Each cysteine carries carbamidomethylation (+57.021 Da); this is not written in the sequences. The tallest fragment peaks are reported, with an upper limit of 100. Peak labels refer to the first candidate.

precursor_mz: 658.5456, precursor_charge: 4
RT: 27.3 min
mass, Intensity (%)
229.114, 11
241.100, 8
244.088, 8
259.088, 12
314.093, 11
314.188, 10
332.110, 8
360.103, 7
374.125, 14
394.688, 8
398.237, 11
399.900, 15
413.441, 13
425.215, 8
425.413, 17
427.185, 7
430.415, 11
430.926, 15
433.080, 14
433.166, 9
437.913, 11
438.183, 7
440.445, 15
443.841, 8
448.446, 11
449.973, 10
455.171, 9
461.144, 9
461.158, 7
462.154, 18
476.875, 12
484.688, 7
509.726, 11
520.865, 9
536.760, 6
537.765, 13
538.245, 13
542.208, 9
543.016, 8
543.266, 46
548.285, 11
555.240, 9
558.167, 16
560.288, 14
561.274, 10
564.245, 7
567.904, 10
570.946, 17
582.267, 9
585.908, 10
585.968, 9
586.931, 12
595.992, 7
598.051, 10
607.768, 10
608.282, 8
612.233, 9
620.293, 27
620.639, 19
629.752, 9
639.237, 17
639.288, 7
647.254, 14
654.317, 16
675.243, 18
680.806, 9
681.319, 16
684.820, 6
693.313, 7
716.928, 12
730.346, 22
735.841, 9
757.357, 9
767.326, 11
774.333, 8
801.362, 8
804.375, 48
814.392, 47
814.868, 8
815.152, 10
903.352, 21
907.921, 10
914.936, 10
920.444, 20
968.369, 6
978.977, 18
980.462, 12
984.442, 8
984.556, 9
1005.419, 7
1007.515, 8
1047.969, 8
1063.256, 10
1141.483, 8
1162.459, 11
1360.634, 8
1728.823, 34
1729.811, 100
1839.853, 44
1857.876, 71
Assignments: 1360.634 [y11]; 680.806 [y11(2+)]; 730.346 [y12(2+) +V]; 814.392 [y14(2+) +PA]; 543.266 [y14(3+)]; 1728.823 [y15 +T]; 1857.876 [y16 +E]; 978.977 [y17(2+) +V]; 332.110 [b3 +DSE]; 461.158 [b4 +E]; 675.243 [b6 +DV]; 903.352 [b8 +VE]; 757.357 [y13-17(2+)]; 1839.853 [y16-18]; 920.444 [y16-18(2+)]; 314.093 [b3-18]; 558.167 [b5-18]; 647.254 [a6]
Interpretation: DSEEDVVETPAVSHDEHTHQEIK
Confidence in the match: 90%
Alternatives: n/a
Modifications: none | Calculated monoisotopic mass: 2630.1732 Da | Precursor mass error: -7.6 ppm | Intensity explained: 30% | Bond coverage: 8 of 22 | Source protein: Lipoamide acyltransferase component of branched-chain alpha-keto acid dehydrogenase complex, mitochondrial (DBT, P11182) | Protein positions: 145-167 | Measured neutral mass: 2630.153 Da

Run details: The sample analysed here came from Homo sapiens. Conditions of this sample: strain: FreeStyle 293-F; material: cells; treatment: GIP (1-42); dose: 1 µM; time: 10 min. Proteins were digested with trypsin.